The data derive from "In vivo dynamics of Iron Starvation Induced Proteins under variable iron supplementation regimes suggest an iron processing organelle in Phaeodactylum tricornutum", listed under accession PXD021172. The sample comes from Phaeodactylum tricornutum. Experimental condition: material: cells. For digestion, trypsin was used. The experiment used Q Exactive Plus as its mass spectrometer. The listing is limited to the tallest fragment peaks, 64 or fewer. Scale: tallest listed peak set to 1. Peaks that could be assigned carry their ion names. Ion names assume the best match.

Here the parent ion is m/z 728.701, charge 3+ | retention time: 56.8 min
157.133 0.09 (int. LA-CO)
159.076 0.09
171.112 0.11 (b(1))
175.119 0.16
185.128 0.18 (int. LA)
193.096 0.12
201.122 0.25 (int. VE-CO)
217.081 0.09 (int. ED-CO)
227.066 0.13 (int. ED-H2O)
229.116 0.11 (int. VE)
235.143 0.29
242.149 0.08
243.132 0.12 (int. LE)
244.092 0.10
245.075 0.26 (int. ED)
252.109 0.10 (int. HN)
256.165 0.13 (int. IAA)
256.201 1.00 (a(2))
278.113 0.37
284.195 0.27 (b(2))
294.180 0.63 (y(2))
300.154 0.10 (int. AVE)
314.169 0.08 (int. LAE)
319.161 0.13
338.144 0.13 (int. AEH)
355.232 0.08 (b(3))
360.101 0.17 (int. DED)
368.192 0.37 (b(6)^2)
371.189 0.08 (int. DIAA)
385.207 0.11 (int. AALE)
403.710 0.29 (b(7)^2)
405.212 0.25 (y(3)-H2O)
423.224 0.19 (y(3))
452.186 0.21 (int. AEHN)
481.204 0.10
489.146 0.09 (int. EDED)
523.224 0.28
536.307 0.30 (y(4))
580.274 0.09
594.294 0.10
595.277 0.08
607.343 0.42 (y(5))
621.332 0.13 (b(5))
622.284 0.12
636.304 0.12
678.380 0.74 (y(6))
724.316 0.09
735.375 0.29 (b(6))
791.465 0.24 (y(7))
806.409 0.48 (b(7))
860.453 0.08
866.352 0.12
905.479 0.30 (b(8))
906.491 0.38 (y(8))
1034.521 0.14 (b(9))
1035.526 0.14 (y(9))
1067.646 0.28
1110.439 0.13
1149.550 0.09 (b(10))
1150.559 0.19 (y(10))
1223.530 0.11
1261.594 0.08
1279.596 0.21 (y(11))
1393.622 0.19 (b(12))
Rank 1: [Carbamidomethyl]-ILAEHNAVEDEDIAALEFK
Confidence in the match: 85%
Also possible: other (prob. 15%)
Modifications: carbamidomethylation on the N-terminus
Backbone bonds with an ion: 16 of 18
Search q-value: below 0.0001
Protein: ATP synthase subunit b (PHATR_43841, B5Y4I1)
Position in protein: 193-211
Taxon: Phaeodactylum tricornutum
Precursor neutral mass: 2183.081 Da